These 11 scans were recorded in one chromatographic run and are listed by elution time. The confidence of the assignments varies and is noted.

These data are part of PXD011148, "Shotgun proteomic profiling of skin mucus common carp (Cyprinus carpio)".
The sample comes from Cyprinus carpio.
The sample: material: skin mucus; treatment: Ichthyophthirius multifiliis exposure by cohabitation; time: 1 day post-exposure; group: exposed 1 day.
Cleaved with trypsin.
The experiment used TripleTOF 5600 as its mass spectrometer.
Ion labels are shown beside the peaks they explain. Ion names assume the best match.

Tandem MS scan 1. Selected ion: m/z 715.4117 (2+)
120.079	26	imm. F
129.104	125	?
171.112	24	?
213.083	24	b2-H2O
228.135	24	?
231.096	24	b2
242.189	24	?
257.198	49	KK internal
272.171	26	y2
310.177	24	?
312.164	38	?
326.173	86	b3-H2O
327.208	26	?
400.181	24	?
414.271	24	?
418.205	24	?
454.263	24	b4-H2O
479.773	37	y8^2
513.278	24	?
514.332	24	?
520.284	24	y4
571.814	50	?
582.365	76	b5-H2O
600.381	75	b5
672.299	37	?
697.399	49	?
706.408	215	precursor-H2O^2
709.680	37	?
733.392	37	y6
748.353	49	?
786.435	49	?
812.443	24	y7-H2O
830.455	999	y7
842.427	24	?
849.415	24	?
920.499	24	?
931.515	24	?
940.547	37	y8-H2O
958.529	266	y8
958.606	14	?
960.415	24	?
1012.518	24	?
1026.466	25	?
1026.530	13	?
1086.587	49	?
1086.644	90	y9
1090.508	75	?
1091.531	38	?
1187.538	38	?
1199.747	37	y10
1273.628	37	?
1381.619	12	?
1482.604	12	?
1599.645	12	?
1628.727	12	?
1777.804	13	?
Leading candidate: ETIKKPVNFTPR
Match confidence: confident
Mass error: -0.0 ppm

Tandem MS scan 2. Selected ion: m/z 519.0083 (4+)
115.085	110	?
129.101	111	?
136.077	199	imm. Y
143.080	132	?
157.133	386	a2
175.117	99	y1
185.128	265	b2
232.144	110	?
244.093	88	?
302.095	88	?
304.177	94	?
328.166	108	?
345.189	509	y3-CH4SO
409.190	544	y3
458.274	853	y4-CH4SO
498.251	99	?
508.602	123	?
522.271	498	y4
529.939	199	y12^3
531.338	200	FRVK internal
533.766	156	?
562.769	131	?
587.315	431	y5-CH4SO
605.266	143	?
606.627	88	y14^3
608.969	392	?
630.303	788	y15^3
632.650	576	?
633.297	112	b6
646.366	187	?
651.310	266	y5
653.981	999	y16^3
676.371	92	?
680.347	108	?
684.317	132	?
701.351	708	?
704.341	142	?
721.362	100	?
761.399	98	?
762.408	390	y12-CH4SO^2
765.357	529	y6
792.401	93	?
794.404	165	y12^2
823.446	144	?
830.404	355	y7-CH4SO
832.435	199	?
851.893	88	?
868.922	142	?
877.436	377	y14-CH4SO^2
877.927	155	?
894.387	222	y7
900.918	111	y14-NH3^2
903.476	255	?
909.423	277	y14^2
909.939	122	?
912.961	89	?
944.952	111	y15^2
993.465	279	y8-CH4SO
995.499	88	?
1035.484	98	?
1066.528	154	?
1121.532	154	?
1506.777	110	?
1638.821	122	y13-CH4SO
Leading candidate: LAADDFRVKYENELSM[Oxidation]R
Match confidence: confident
Mass error: +2.1 ppm

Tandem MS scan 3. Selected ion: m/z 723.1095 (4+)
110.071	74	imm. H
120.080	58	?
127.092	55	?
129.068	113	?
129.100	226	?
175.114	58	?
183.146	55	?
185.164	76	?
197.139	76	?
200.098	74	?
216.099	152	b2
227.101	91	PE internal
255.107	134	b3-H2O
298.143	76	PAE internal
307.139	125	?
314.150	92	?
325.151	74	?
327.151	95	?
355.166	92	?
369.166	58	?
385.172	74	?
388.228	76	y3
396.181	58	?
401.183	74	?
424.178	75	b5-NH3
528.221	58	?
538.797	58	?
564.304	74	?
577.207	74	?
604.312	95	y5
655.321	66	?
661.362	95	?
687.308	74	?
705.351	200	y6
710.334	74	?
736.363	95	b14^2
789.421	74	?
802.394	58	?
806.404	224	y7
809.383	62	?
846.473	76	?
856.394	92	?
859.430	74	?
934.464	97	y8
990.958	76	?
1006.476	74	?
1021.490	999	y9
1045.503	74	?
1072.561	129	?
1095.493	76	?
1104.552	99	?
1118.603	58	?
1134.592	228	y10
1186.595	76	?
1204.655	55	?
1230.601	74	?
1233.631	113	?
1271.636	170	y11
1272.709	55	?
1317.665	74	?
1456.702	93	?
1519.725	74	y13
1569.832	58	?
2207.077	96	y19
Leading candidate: TNGPAELPEGYKLTM[Oxidation]HISQTTSENVR
Match confidence: fairly confident
Mass error: +4.0 ppm

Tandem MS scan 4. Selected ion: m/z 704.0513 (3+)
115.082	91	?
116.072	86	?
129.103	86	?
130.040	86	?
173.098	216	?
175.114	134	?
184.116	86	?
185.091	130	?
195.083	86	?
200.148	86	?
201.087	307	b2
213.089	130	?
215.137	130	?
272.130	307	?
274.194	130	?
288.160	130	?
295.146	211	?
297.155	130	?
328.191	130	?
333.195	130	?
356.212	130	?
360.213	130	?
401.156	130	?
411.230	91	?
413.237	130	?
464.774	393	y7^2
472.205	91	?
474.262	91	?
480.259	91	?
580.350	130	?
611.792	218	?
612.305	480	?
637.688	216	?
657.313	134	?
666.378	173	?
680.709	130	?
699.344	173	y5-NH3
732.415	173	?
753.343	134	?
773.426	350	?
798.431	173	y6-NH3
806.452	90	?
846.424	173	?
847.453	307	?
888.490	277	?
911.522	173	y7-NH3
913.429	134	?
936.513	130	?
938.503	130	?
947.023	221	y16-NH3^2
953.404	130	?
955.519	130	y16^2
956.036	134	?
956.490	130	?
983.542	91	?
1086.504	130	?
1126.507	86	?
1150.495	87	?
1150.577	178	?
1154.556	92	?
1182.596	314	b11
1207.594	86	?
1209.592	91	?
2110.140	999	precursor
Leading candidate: AEAEVANLRLDLVEQQRR
Match confidence: tentative

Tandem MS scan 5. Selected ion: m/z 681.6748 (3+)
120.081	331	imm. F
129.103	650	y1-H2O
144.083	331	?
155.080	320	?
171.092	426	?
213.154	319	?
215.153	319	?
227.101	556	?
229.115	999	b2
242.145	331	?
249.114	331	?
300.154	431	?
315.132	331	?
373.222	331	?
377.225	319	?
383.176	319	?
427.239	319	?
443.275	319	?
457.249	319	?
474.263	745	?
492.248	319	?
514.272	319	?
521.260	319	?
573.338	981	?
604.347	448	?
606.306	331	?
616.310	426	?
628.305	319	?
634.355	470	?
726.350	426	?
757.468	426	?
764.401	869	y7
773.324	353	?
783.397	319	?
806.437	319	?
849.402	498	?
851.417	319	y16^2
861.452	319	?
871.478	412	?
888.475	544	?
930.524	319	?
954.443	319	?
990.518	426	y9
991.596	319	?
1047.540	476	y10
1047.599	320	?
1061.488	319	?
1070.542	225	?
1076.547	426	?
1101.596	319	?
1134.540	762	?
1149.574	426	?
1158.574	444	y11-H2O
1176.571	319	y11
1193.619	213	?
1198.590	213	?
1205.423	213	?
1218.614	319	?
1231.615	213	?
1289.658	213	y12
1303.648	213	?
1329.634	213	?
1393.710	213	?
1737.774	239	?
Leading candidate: VEIEGPELEGPEGGFKMPK
Match confidence: tentative
Lower-ranked matches: VEIEGPEIEGPEGGFKMPK, tentative
The I/L forms fit the peaks equally well.

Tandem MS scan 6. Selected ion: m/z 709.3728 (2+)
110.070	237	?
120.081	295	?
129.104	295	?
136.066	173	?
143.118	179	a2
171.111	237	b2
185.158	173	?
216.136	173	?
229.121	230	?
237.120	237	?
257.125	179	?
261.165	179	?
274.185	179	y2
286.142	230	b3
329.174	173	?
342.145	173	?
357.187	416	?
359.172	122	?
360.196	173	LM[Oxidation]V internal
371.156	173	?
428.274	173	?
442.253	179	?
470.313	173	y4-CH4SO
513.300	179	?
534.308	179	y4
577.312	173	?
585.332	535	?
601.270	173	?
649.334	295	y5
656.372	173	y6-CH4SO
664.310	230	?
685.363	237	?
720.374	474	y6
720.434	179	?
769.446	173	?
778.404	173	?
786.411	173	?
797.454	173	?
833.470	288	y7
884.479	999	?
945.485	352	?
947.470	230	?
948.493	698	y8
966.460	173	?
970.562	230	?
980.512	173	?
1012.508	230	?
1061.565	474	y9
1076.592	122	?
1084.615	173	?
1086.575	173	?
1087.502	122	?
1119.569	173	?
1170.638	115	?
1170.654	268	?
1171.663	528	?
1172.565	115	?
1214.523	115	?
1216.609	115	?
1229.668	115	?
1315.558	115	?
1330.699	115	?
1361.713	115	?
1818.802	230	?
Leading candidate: VADAIDLADLM[Oxidation]VR
Match confidence: confident
Mass error: +2.0 ppm

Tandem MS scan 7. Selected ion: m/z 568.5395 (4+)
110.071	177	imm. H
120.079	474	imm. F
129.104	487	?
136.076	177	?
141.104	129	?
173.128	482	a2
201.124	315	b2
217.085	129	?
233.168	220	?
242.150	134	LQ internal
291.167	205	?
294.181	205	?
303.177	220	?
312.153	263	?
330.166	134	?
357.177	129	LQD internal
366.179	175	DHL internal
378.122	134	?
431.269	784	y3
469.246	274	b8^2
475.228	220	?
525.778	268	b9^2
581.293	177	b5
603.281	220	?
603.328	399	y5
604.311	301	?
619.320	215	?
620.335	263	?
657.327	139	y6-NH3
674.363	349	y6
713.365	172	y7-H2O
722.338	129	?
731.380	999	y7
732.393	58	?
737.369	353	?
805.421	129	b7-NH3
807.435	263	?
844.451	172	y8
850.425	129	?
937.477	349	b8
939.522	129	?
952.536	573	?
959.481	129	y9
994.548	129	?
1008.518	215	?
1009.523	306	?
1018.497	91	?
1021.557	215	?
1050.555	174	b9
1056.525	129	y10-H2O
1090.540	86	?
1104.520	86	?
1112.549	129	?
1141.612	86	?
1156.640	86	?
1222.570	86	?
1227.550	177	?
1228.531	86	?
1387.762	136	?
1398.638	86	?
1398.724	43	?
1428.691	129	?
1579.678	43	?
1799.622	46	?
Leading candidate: SIKDHLQDIFDDLGAGDQRK
Match confidence: confident
Mass error: -0.1 ppm

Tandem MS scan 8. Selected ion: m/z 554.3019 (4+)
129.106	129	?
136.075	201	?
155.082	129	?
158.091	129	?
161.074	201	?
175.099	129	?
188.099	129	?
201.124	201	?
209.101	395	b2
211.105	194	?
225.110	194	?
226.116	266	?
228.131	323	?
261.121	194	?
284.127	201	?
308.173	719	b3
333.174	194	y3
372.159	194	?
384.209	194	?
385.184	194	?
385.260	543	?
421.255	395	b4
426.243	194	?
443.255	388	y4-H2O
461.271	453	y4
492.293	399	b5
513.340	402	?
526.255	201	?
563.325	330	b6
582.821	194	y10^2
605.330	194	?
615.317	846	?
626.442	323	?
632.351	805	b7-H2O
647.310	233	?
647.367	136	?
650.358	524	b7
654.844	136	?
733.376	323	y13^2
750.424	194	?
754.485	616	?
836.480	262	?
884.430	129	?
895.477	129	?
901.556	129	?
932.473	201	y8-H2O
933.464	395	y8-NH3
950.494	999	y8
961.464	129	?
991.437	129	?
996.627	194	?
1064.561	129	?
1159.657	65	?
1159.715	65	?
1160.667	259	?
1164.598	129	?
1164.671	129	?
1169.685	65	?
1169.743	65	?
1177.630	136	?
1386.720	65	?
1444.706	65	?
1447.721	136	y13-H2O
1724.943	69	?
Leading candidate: AHVLAASVETATLNFLDKGEK
Match confidence: confident
Mass error: +4.2 ppm

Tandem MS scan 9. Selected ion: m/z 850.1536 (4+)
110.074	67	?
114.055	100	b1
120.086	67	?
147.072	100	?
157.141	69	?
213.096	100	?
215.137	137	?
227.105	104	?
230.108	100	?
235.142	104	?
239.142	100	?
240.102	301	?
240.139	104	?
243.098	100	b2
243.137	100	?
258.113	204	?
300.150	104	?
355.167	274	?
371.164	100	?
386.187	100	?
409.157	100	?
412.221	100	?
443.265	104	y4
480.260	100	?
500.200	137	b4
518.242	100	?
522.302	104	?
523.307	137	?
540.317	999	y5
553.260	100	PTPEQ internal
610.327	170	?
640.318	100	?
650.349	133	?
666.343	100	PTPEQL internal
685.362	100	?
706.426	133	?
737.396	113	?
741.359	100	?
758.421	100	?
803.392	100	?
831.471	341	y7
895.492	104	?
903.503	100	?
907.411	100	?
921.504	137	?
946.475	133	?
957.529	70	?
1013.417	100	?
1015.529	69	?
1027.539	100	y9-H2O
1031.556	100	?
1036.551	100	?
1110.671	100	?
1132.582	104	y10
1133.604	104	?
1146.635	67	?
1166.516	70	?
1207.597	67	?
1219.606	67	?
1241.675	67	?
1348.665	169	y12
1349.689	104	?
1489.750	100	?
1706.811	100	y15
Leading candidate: [Acetyl]-AEQEPTPEQLAAIAAENEDSESVDYKPPAQK
Match confidence: fairly confident
Mass error: +0.2 ppm

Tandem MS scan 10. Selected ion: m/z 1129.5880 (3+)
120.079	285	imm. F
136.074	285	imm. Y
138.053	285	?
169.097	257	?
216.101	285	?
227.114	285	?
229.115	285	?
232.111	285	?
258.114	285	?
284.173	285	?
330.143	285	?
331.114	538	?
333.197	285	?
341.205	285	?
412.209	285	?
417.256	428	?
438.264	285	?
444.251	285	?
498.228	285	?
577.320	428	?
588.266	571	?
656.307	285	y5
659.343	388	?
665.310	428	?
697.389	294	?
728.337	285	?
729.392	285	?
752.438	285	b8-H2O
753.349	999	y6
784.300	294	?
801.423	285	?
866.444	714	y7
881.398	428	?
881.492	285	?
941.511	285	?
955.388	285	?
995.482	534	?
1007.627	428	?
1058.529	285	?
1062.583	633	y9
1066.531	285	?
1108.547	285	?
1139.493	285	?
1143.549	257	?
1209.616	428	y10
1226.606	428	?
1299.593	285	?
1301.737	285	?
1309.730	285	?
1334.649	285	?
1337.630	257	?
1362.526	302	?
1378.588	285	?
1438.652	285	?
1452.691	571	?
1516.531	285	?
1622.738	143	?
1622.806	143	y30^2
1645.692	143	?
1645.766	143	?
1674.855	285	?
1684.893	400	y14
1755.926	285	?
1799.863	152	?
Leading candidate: AAVINISTVGGSISTM[Oxidation]PSLFSQFPVLPYC[Carbamidomethyl]VSK
Match confidence: tentative

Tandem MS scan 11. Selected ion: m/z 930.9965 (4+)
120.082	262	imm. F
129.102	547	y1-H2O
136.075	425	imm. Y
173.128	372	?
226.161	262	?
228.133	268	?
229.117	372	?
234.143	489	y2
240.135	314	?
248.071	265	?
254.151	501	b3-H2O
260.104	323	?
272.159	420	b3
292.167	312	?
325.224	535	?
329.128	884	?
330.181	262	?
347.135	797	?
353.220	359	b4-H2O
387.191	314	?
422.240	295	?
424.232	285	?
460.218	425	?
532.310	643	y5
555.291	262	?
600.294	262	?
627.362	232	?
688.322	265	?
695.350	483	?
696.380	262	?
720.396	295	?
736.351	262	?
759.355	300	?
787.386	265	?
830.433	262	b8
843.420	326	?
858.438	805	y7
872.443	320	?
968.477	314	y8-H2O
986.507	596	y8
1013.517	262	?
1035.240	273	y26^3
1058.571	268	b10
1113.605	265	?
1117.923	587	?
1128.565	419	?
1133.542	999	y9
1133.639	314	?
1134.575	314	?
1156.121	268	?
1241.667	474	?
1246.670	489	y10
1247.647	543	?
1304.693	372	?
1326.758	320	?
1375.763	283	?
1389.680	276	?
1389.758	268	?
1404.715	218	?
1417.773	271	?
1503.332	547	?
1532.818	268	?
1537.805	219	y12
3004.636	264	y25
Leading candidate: IGTVC[Carbamidomethyl]SVLIDILTNRSEAQLYKIFQYYGQLSK
Match confidence: fairly confident
Mass error: -0.7 ppm